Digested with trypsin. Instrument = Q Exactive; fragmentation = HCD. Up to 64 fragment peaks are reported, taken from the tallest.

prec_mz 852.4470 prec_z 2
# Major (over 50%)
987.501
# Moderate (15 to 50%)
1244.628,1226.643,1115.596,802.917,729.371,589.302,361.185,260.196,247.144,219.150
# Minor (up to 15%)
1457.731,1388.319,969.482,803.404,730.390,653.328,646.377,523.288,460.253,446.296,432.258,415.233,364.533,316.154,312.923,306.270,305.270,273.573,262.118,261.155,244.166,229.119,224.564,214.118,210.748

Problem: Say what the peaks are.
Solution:
- 260.196: y2
- 446.296: y4
- 646.377: y6
- 987.501: y9
- 1115.596: y10
- 1244.628: y11
- 1457.731: y13
- 729.371: y13^2
- 802.917: y14^2
- 247.144: b2
- 361.185: b3
- 460.253: b4
- 589.302: b5
- 969.482: y9-18
- 1226.643: y11-18
- 219.150: a2
- 432.258: a4
- 214.118: internal-NV
- 229.119: internal-VE
- 262.118: internal-FN

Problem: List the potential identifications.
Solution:
#1 VFNVEKPEDAESVLK - 0.99

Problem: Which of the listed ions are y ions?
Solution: y2, y4, y6, y9, y10, y11, y13 and y14.